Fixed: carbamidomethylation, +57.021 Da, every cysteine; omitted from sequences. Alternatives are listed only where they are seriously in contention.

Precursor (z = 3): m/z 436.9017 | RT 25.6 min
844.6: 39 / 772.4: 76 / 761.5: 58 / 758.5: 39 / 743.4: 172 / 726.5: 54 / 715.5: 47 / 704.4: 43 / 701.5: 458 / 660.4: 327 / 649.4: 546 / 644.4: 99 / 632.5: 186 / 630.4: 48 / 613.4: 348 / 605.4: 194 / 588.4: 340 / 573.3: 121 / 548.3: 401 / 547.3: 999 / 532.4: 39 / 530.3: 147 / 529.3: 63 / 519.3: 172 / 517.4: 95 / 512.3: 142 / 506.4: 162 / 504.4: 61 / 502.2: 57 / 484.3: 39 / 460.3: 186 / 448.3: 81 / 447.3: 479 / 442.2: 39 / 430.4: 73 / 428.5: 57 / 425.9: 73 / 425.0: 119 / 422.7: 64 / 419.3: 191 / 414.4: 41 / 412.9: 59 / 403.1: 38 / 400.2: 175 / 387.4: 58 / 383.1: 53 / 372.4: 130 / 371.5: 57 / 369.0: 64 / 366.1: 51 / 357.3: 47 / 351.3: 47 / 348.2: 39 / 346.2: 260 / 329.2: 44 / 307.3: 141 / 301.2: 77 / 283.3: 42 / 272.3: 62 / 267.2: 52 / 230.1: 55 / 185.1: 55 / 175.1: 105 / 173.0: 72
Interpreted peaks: 175.1 [y1 +R]; 346.2 [y3 +GN]; 447.3 [y4 +T]; 548.3 [y5 +T]; 649.4 [y6 +T]; 301.2 [b3 +KGD]; 400.2 [b4 +V]; 547.3 [b5 +F]; 660.4 [b6 +I]; 761.5 [b7 +T]; 329.2 [y3-17]; 529.3 [b5-18]; 743.4 [b7-18]; 372.4 [b7-18^2+]; 519.3 [a5]; 530.3 [b5-17 or y5-18]; 448.3 [y4 isotope]
Peptide: KGDVFITTTGNR
Reliability: 99%
PTMs: none
Formula: C56H93N17O19
Calculated monoisotopic mass: 1307.6834 Da
Intensity explained: 48%
Bonds covered: 8 of 11
Order taken from the database: K1-D3, G10-N11

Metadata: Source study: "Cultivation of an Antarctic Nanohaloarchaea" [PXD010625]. Conditions of this sample: run type: fraction series; organism: Candidatus Nanohaloarchaeum antarcticus with Halorubrum lacusprofundi (enrichment co-culture); material: cells (whole cell protein extract); extract: SDS-PAGE gel slice, in-gel trypsin digest; fraction: gel slice 52-95 kDa. The enzyme used for digestion was trypsin. Tandem mass spectra were obtained on Orbitrap Fusion Lumos. Fragment masses are of low resolution, good to about 0.5 m/z.